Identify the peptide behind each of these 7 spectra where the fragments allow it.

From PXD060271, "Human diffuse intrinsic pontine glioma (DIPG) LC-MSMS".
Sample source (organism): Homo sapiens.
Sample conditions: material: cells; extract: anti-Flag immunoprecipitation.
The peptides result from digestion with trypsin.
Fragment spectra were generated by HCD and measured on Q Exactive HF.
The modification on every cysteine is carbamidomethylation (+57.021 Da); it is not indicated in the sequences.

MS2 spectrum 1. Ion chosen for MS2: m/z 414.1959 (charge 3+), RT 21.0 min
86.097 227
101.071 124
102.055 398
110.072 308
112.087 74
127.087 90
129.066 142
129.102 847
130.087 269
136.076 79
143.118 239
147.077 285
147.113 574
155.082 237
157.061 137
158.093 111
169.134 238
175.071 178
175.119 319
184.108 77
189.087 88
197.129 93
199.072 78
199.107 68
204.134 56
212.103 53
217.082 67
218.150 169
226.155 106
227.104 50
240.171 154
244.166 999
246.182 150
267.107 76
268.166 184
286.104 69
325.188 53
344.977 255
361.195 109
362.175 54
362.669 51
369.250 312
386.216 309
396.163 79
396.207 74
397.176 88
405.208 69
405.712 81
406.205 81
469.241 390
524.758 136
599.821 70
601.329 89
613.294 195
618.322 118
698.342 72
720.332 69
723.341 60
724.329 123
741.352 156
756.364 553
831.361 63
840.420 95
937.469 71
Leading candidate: SSEPVQHEEAK
Estimated confidence: very likely, 90%
Other possibilities: none
Ion assignments:
| m/z | ion |
|---|---|
| 147.113 | y1 |
| 218.150 | y2 |
| 613.294 | y5 |
| 741.352 | y6 |
| 840.420 | y7 |
| 937.469 | y8 |
| 469.241 | y8++ |
| 175.071 | b2 |
| 129.102 | y1-H2O |
| 130.087 | y1-NH3 |
| 723.341 | y6-H2O |
| 724.329 | y6-NH3 |
| 362.175 | y6-H2O++ |
| 362.669 | y6-NH3++ |
| 524.758 | y9-H2O++ |
| 157.061 | b2-H2O |
| 286.104 | b3-H2O |
| 147.077 | a2 |
| 325.188 | internal PVQ |
| 720.332 | internal PVQHEE |
| 101.071 | immonium Q |
| 102.055 | immonium E |
| 110.072 | immonium H |

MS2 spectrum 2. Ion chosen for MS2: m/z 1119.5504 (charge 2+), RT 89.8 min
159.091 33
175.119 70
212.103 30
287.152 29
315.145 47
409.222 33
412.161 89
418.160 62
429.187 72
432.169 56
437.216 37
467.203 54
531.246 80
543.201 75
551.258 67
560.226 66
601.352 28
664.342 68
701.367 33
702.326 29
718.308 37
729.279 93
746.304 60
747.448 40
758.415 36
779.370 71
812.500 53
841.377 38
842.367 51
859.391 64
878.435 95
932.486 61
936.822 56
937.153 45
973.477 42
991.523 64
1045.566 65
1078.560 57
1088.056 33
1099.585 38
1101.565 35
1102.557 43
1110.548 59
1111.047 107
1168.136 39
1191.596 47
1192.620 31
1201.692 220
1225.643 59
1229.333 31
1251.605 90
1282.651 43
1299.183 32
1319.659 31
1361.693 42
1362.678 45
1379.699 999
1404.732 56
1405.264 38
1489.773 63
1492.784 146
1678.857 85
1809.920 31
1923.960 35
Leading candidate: QWNMWIPGFGSEEIRPYK
Estimated confidence: very likely, 90%
Other possibilities: none
Ion assignments:
| m/z | ion |
|---|---|
| 1078.560 | y9 |
| 1225.643 | y10 |
| 1282.651 | y11 |
| 1379.699 | y12 |
| 1492.784 | y13 |
| 1678.857 | y14 |
| 1809.920 | y15 |
| 1923.960 | y16 |
| 315.145 | b2 |
| 429.187 | b3 |
| 560.226 | b4 |
| 746.304 | b5 |
| 859.391 | b6 |
| 1361.693 | y12-H2O |
| 1362.678 | y12-NH3 |
| 412.161 | b3-NH3 |
| 543.201 | b4-NH3 |
| 729.279 | b5-NH3 |
| 841.377 | b6-H2O |
| 842.367 | b6-NH3 |
| 287.152 | a2 |
| 1110.548 | parent-H2O++ |
| 1111.047 | parent-NH3++ |
| 432.169 | internal WNM |
| 159.091 | immonium W |

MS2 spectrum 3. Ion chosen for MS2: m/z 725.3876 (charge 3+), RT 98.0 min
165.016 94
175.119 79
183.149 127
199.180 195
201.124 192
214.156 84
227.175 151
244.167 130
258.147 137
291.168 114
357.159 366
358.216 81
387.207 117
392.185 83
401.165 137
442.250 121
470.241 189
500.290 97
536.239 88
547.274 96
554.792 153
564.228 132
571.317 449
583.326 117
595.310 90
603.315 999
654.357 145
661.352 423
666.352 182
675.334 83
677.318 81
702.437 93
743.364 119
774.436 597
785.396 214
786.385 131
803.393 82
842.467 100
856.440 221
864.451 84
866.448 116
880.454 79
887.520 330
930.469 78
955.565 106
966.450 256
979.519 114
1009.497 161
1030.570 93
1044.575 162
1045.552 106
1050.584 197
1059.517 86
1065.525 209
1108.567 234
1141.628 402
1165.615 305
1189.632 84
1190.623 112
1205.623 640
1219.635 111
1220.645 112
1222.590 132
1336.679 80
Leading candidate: ILMAAPGMAIPPFIM(+15.99)NTLEK
Estimated confidence: very likely, 90%
Other possibilities: none
Ion assignments:
| m/z | ion |
|---|---|
| 864.451 | y7 |
| 1108.567 | y9 |
| 554.792 | y9++ |
| 1205.623 | y10 |
| 603.315 | y10++ |
| 227.175 | b2 |
| 358.216 | b3 |
| 500.290 | b5 |
| 654.357 | b7 |
| 785.396 | b8 |
| 856.440 | b9 |
| 258.147 | y2-H2O |
| 1044.575 | y9-CH4SO |
| 1141.628 | y10-CH4SO |
| 571.317 | y10-CH4SO++ |
| 199.180 | a2 |
| 357.159 | internal APGM |
| 387.207 | internal LMAA |
| 470.241 | internal PGMAI |

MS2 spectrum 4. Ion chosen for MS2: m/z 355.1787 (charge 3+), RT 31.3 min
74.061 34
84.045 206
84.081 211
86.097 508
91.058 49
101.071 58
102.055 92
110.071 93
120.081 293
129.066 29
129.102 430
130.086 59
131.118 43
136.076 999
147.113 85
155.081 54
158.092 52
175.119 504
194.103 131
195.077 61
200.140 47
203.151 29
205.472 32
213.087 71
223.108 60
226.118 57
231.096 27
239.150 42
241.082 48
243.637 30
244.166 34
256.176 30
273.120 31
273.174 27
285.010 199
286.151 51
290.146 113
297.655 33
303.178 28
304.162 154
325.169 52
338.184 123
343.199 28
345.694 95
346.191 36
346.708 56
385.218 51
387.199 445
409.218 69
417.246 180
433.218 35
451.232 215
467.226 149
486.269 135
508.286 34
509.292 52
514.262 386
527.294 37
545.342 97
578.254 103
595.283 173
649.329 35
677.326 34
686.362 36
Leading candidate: GPYPYNQPK
Estimated confidence: likely, 70%
Other possibilities: none of these (long shot, 30%)
Ion assignments:
| m/z | ion |
|---|---|
| 147.113 | y1 |
| 74.061 | y1++ |
| 244.166 | y2 |
| 486.269 | y4 |
| 243.637 | y4++ |
| 649.329 | y5 |
| 325.169 | y5++ |
| 155.081 | b2 |
| 129.102 | y1-H2O |
| 130.086 | y1-NH3 |
| 84.045 | immonium Q-NH3 |
| 84.081 | immonium K-NH3 |
| 101.071 | immonium Q |
| 136.076 | immonium Y |

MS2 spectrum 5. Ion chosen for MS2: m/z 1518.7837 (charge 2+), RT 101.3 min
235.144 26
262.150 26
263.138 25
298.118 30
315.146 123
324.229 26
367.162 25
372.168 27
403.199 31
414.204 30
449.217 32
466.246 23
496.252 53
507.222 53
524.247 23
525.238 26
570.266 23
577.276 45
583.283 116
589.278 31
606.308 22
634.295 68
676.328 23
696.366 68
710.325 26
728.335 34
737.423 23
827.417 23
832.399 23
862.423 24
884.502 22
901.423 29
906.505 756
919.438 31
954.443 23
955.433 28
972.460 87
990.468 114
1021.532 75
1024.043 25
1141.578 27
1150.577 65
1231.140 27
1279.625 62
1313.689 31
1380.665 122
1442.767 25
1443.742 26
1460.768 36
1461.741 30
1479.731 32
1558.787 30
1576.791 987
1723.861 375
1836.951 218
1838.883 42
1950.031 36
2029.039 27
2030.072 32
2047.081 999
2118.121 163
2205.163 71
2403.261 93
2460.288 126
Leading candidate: YVWQGPTSAPILFPVTEEDPILSSFSR
Estimated confidence: near certain, 99%
Other possibilities: none
Ion assignments:
| m/z | ion |
|---|---|
| 262.150 | y2 |
| 496.252 | y4 |
| 583.283 | y5 |
| 696.366 | y6 |
| 906.505 | y8 |
| 1021.532 | y9 |
| 1150.577 | y10 |
| 1279.625 | y11 |
| 1380.665 | y12 |
| 1479.731 | y13 |
| 1576.791 | y14 |
| 1723.861 | y15 |
| 862.423 | y15++ |
| 1836.951 | y16 |
| 1950.031 | y17 |
| 2047.081 | y18 |
| 1024.043 | y18++ |
| 2118.121 | y19 |
| 2205.163 | y20 |
| 2403.261 | y22 |
| 2460.288 | y23 |
| 263.138 | b2 |
| 449.217 | b3 |
| 577.276 | b4 |
| 634.295 | b5 |
| 832.399 | b7 |
| 919.438 | b8 |
| 990.468 | b9 |
| 1313.689 | b12 |
| 1460.768 | b13 |
| 1461.741 | y13-H2O |
| 1558.787 | y14-H2O |
| 2029.039 | y18-H2O |
| 2030.072 | y18-NH3 |
| 901.423 | b8-H2O |
| 972.460 | b9-H2O |
| 1442.767 | b13-H2O |
| 1443.742 | b13-NH3 |
| 235.144 | a2 |
| 606.308 | a5 |
| 315.146 | internal WQ |
| 324.229 | internal PIL |
| 372.168 | internal WQG |

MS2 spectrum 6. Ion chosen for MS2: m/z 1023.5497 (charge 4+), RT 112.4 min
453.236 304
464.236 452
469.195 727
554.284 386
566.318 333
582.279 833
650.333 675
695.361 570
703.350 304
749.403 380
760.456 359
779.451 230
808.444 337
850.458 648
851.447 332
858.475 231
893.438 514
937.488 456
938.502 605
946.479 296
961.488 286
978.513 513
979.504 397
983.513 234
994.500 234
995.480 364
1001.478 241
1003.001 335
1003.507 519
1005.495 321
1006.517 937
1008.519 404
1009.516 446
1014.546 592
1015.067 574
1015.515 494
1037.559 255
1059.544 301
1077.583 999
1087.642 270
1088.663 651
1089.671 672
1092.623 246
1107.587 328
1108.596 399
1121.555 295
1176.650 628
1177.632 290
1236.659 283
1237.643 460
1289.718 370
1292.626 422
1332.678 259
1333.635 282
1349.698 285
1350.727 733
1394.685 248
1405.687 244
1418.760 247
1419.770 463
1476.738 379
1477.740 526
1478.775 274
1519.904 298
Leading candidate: AEIEHEALIDGNLATEANLIILDTLEIVVQTVSVTESK
Estimated confidence: very likely, 90%
Other possibilities: none
Ion assignments:
| m/z | ion |
|---|---|
| 464.236 | y4 |
| 650.333 | y6 |
| 749.403 | y7 |
| 850.458 | y8 |
| 978.513 | y9 |
| 1077.583 | y10 |
| 1176.650 | y11 |
| 1289.718 | y12 |
| 1418.760 | y13 |
| 893.438 | b8 |
| 1006.517 | b9 |
| 1121.555 | b10 |
| 1292.626 | b12 |
| 1405.687 | b13 |
| 703.350 | b13++ |
| 1476.738 | b14 |
| 1003.001 | b19++ |
| 1059.544 | b20++ |
| 961.488 | y9-NH3 |
| 808.444 | y15-NH3++ |
| 994.500 | b19-NH3++ |
| 1107.587 | b21-NH3++ |
| 1003.507 | b19++ 13C |
| 1477.740 | b14 13C |

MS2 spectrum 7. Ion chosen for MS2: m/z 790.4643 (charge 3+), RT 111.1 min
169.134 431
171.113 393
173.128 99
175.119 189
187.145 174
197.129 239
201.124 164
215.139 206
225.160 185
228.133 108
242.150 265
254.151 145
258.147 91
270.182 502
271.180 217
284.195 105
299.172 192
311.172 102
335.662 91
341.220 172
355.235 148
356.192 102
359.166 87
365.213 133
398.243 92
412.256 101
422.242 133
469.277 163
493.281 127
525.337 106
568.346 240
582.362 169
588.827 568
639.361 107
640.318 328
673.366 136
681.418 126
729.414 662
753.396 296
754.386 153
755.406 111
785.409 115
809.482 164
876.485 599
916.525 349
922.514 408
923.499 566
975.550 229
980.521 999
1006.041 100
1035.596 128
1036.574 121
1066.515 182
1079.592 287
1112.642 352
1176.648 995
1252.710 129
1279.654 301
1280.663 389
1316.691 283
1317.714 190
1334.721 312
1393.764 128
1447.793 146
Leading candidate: GLVAGGIIGALLGTPVGGLLM(+15.99)AFQK
Estimated confidence: near certain, 99%
Other possibilities: none
Ion assignments:
| m/z | ion |
|---|---|
| 422.242 | y3 |
| 493.281 | y4 |
| 640.318 | y5 |
| 753.396 | y6 |
| 923.499 | y8 |
| 980.521 | y9 |
| 1079.592 | y10 |
| 1176.648 | y11 |
| 588.827 | y11++ |
| 639.361 | y12++ |
| 1334.721 | y13 |
| 1447.793 | y14 |
| 171.113 | b2 |
| 270.182 | b3 |
| 341.220 | b4 |
| 398.243 | b5 |
| 568.346 | b7 |
| 681.418 | b8 |
| 809.482 | b10 |
| 258.147 | y2-NH3 |
| 916.525 | y9-CH4SO |
| 1112.642 | y11-CH4SO |
| 1316.691 | y13-H2O |
| 169.134 | internal PV-CO |
| 197.129 | internal PV |
| 228.133 | internal VAG |
| 242.150 | internal IGA |
| 254.151 | internal PVG |
| 284.195 | internal LVA |
| 299.172 | internal AGGI |
| 311.172 | internal PVGG |
| 355.235 | internal IIGA |